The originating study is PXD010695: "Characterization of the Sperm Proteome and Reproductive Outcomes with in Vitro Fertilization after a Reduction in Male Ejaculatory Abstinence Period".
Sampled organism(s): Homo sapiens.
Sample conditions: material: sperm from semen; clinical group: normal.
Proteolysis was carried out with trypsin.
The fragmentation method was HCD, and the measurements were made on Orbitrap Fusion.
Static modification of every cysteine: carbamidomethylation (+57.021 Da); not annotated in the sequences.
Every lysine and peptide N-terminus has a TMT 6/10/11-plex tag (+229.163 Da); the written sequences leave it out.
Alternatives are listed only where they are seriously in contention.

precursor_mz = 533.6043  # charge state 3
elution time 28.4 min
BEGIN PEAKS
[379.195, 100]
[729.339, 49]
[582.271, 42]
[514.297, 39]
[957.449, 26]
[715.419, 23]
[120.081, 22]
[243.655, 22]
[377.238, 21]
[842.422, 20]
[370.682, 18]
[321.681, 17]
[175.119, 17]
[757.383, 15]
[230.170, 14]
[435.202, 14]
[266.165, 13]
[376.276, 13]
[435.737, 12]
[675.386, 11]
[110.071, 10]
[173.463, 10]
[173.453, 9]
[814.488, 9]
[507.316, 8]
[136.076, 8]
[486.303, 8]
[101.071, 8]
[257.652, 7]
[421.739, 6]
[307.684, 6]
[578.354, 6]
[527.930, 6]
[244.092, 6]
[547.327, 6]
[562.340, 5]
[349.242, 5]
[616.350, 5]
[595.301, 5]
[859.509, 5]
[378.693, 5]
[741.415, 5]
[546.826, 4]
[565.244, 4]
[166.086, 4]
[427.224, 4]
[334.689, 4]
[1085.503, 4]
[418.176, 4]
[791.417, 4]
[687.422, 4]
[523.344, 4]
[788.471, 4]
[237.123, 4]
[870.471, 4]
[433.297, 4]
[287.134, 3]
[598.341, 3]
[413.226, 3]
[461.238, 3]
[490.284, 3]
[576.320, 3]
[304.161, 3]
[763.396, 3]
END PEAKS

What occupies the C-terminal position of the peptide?
Arginine (R)

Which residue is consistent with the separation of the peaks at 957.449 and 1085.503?
The difference is 128.054, which corresponds to glutamine (Q), residue mass 128.059.

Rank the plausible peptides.
FHQDLFFMER
Estimated confidence: secure, 99%

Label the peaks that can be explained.
- 101.071: immonium Q
- 110.071: immonium H
- 120.081: immonium F
- 175.119: y1
- 230.170: cleaved tag
- 244.092: internal QD
- 257.652: b2++
- 287.134: y2-NH3
- 304.161: y2
- 321.681: b3++
- 349.242: a1
- 370.682: b4-NH3++
- 377.238: b1
- 379.195: b4++
- 418.176: y3-NH3
- 427.224: b5-NH3++
- 435.202: y3
- 435.737: b5++
- 486.303: a2
- 514.297: b2
- 527.930: precursor-NH3+++
- 565.244: y4-NH3
- 582.271: y4
- 729.339: y5
- 757.383: b4
- 842.422: y6
- 870.471: b5
- 957.449: y7
- 1085.503: y8

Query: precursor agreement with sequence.
The error is -0.2 ppm, given a calculated m/z of 533.6044.

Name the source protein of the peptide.
Dynein axonemal intermediate chain 4 (DNAI4, Q5VTH9), residues 400 to 409.

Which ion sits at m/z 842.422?
The peak at m/z 842.422 is the ion y6, which here means the last 6 residues (LFFMER), charge 1+.